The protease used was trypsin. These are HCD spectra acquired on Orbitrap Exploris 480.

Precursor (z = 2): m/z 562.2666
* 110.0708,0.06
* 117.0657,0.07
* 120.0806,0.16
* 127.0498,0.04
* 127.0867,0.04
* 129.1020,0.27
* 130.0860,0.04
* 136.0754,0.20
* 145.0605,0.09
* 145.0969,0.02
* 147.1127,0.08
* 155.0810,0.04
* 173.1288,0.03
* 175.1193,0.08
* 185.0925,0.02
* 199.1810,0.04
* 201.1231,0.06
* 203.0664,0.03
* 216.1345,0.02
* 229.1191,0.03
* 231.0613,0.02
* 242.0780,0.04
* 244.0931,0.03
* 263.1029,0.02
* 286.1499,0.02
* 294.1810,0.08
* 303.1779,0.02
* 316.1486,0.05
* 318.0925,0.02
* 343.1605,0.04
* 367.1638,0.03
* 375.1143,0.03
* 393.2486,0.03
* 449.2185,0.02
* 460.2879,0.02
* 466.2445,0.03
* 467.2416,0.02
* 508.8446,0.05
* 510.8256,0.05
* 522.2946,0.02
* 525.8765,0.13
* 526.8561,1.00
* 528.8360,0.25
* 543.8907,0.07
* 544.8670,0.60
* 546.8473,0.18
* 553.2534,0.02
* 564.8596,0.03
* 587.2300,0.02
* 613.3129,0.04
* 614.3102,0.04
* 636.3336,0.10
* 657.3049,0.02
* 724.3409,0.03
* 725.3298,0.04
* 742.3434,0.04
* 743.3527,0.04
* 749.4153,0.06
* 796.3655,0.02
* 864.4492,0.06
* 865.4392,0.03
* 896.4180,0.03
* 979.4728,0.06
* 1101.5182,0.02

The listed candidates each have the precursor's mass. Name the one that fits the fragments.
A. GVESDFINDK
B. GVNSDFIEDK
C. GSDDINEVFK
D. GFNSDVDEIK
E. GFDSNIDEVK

C, that is, GSDDINEVFK. b and y ions that find a matching peak: 2 for A, 1 for B, 10 for C, 1 for D and 1 for E.

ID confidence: high
Marked peaks: 147.11 y1 +K; 294.18 y2 +F; 393.25 y3 +V; 522.29 y4 +E; 636.33 y5 +N; 749.42 y6 +I; 864.45 y7 +D; 979.47 y8 +D; 145.06 b2 +GS; 375.11 b4 +DD; 129.10 y1-H2O; 130.09 y1-NH3; 127.05 b2-H2O; 242.08 b3-H2O; 117.07 a2; 120.08 immonium F